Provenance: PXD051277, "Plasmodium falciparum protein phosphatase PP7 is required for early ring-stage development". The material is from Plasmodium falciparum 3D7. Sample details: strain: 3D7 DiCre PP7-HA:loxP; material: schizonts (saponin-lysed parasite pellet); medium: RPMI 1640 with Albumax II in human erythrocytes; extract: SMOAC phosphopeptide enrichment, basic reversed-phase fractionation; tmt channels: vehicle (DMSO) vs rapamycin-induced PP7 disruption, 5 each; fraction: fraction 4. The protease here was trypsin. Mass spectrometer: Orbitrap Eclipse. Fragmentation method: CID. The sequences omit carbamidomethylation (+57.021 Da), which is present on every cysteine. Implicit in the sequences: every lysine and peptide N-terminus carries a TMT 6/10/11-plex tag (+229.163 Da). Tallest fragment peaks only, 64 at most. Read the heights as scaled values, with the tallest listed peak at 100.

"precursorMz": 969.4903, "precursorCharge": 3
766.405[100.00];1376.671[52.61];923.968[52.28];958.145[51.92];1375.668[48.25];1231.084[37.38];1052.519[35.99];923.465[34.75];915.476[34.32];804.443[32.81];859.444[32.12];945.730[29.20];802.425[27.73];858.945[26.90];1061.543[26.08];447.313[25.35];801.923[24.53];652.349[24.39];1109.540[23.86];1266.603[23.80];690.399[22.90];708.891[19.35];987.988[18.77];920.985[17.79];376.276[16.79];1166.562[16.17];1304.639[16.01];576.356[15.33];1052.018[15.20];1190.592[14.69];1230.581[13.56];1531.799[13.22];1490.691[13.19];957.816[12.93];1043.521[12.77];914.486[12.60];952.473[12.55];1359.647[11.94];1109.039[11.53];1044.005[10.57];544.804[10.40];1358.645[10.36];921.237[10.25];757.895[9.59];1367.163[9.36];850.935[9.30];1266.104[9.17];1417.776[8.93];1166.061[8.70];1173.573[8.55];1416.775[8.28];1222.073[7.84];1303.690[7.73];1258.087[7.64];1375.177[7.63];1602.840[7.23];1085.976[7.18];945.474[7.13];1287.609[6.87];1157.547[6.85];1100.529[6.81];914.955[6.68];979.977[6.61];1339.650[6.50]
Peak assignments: 376.28 -> y1; 447.31 -> y2; 544.80 -> b5(2+); 576.36 -> y3; 652.35 -> b7(2+); 690.40 -> y4; 708.89 -> b8(2+); 757.90 -> b9-NH3(2+); 766.41 -> b9(2+); 801.92 -> b10(2+); 802.43 -> b10(2+) isotope; 804.44 -> y5; 858.95 -> b11(2+); 859.44 -> b11(2+) isotope; 914.49 -> y6-H2O; 914.96 -> b12-NH3(2+); 915.48 -> y6-NH3; 923.47 -> b12(2+); 923.97 -> b12(2+) isotope; 987.99 -> b13(2+); 1052.02 -> b14(2+); 1052.52 -> b14(2+) isotope; 1061.54 -> y7; 1100.53 -> b15-NH3(2+); 1109.04 -> b15(2+); 1109.54 -> b15(2+) isotope; 1157.55 -> b16-NH3(2+); 1166.06 -> b16(2+); 1166.56 -> b16(2+) isotope; 1190.59 -> y8; 1222.07 -> b17-NH3(2+); 1230.58 -> b17(2+); 1231.08 -> b17(2+) isotope; 1266.10 -> b18(2+); 1266.60 -> b18(2+) isotope; 1287.61 -> y9-NH3; 1303.69 -> b7; 1304.64 -> y9; 1358.65 -> y10-NH3; 1359.65 -> y10-NH3 isotope; 1375.67 -> y10; 1376.67 -> y10 isotope; 1416.78 -> b8; 1417.78 -> b8 isotope; 1490.69 -> y11; 1531.80 -> b9; 1602.84 -> b10
What it could be: {"EKNEETNLDANEEQNNEAK": "95%"}
Chemical formula: C111[13C]12H199N30[15N]3O47 | Error: -0.7 ppm | Backbone bonds with an ion: 13 of 18 | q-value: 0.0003 | Source protein: Heat shock protein 110 (PF3D7_0708800, Q8IC01) | Residues: 836-854 | Measured neutral mass: 2905.449 Da | Order not shown by the fragments: E1-E5, T6-N7